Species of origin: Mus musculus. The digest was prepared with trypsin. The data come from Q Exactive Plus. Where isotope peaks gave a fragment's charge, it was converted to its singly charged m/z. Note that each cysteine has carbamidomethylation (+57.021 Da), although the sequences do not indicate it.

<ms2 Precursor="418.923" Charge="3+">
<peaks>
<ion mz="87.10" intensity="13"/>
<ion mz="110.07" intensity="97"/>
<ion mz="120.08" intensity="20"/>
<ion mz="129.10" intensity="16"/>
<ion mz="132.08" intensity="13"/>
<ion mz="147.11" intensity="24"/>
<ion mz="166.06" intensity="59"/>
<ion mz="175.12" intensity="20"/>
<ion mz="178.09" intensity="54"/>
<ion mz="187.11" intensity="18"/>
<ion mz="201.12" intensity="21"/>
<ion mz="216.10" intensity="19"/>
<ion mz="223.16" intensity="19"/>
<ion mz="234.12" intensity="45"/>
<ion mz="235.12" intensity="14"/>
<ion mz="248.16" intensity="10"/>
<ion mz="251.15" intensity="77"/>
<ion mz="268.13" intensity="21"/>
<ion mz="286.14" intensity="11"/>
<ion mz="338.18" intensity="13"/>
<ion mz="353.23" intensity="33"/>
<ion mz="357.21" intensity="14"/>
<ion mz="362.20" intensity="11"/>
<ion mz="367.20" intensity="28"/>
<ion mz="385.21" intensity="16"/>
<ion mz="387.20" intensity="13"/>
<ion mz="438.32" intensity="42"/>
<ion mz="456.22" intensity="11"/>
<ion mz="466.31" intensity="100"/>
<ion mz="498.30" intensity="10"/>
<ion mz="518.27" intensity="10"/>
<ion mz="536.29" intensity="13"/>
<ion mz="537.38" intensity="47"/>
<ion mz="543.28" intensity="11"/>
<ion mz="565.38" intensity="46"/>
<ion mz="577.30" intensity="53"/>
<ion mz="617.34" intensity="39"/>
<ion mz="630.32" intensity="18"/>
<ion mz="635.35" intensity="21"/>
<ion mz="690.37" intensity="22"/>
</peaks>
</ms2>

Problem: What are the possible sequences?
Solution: {"RPVLVLSQNTK": "near certain"}

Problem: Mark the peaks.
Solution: 129.10: y(1)-18, 147.11: y(1), 248.16: y(2), 353.23: b(3), 362.20: y(3), 438.32: a(4), 466.31: b(4), 537.38: a(5), 565.38: b(5), 577.30: y(5), 690.37: y(6)

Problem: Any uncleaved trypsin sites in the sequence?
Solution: Count: 0.

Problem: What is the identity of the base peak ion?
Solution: For m/z 466.31, the assignment is b(4): the first 4 residues (RPVL), charge 1+.

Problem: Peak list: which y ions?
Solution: y1, y2, y3, y5 and y6.